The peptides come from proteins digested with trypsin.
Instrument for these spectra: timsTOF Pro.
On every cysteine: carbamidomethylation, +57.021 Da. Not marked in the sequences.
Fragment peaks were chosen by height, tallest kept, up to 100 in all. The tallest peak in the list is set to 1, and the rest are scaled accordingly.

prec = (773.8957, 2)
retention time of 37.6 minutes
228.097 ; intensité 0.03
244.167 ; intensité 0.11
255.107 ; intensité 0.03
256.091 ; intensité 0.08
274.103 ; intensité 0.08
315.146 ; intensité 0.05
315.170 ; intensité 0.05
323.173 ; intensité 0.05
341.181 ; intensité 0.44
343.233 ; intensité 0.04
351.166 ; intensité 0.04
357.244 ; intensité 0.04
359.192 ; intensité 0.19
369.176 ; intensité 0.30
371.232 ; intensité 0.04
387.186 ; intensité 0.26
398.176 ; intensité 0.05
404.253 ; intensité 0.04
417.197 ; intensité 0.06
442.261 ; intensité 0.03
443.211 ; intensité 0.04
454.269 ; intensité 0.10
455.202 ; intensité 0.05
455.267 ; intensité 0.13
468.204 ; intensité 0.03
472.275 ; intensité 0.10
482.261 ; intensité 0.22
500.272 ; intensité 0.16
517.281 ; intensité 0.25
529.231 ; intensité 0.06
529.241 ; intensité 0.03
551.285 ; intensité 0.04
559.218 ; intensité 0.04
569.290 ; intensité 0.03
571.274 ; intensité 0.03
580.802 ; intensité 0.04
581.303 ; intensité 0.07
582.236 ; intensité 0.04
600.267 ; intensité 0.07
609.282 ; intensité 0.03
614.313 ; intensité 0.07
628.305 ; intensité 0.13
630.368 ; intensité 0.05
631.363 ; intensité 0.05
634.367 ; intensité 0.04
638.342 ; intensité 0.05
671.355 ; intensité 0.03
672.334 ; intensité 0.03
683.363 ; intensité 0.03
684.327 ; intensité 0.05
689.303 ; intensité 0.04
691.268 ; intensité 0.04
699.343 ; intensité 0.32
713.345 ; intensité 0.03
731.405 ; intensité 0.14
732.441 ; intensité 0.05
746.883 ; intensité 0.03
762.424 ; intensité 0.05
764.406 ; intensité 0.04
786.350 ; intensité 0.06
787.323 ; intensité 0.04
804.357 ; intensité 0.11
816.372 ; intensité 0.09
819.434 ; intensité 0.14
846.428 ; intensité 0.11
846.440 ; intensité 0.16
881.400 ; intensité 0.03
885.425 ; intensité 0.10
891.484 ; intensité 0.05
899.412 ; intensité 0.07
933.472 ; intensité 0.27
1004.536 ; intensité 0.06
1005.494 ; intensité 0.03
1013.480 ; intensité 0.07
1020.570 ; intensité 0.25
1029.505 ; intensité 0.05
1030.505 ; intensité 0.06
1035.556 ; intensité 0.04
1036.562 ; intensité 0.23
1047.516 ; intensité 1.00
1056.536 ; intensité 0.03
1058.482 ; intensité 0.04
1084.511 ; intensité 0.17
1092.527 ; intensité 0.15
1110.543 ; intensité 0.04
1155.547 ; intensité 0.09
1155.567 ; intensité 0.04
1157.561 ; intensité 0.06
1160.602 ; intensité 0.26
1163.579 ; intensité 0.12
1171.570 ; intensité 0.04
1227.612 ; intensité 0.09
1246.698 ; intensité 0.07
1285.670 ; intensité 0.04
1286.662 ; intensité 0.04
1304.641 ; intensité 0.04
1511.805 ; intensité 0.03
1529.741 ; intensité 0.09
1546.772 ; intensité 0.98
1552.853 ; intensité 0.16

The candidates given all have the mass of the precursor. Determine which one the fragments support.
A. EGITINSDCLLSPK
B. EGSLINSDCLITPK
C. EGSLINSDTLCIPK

Answer: C
How many b and y ions match? 1 for A, 12 for B and 16 for C.

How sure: 0.99
Peaks accounted for: y2 at 244.167 | y3 at 357.244 | y4 at 517.281 | y5 at 630.368 | y6 at 731.405 | y7 at 846.440 | y8 at 933.472 | y9 at 1047.516 | y10 at 1160.602 | y10^2 at 580.802 | b3 at 274.103 | b4 at 387.186 | b5 at 500.272 | b6 at 614.313 | b8 at 816.372 | b10 at 1030.505 | y9-H2O at 1029.505 | b3-H2O at 256.091 | b4-H2O at 369.176 | b5-H2O at 482.261 | b7-NH3 at 684.327 | b9-H2O at 899.412 | b10-NH3 at 1013.480 | a4 at 359.192 | a5 at 472.275 | parent at 1546.772 | int. GSLI at 371.232 | int. SDTL at 417.197